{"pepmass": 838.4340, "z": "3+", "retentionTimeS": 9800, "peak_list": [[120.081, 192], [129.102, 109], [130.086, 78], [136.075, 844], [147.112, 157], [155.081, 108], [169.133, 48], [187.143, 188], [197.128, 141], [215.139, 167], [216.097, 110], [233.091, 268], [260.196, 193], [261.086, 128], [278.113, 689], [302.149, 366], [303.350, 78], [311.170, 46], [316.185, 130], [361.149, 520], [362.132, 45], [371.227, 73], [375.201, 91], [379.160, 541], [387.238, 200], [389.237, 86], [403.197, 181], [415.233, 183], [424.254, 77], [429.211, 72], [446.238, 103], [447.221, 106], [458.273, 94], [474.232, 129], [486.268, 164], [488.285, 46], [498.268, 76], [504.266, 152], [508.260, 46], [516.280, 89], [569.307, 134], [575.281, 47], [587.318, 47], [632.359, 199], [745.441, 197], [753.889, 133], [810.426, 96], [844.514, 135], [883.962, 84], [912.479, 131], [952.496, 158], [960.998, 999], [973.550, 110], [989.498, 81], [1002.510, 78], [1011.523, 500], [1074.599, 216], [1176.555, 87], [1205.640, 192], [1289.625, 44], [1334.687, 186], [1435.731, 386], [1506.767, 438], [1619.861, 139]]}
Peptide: not identified
Observed mass: 2512.280 Da

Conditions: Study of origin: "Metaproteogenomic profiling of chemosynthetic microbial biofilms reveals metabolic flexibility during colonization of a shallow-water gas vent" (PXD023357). Sample conditions: organism: microbial mat metagenome (Epsilon- and Gammaproteobacteria); material: filamentous microbial biofilm; setting: shallow-water marine gas vent, about 3 m depth; extract: total protein, Laemmli buffer and urea, in-gel trypsin digest; method: label-free nanoLC-MS/MS, C18, Q Exactive HF, data-dependent acquisition. The enzyme used for digestion was trypsin.